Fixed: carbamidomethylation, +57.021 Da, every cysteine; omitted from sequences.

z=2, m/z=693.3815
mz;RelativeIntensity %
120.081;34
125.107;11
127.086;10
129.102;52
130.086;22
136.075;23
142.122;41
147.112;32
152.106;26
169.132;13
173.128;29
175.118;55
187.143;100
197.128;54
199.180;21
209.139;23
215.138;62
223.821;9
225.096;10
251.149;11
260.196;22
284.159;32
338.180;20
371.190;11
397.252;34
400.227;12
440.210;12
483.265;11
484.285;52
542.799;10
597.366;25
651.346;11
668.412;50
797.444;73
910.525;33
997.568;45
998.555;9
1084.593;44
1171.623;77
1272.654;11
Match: LTSSSIEALSHLK
Confidence: secure, 99%
Modifications: none
Monoisotopic mass: 1384.7562 Da
Matched intensity: 72%
Bond coverage: 12 of 12
Ions assigned: 129.10 y1-18; 130.09 y1-17; 147.11 y1; 187.14 a2; 197.13 b2-18; 215.14 b2; 225.10 SH internal; 251.15 HL internal; 260.20 y2; 284.16 b3-18; 338.18 LSH internal; 371.19 b4-18; 397.25 y3; 484.29 y4; 542.80 y10^2+; 597.37 y5; 668.41 y6; 797.44 y7; 910.53 y8; 997.57 y9; 1084.59 y10; 1171.62 y11; 1272.65 y12

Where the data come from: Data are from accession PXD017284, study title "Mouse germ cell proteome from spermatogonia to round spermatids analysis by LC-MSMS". The sample originates from Mus musculus. Proteins were cut into peptides with trypsin. Tandem mass spectra were obtained on Q Exactive HF by means of HCD fragmentation.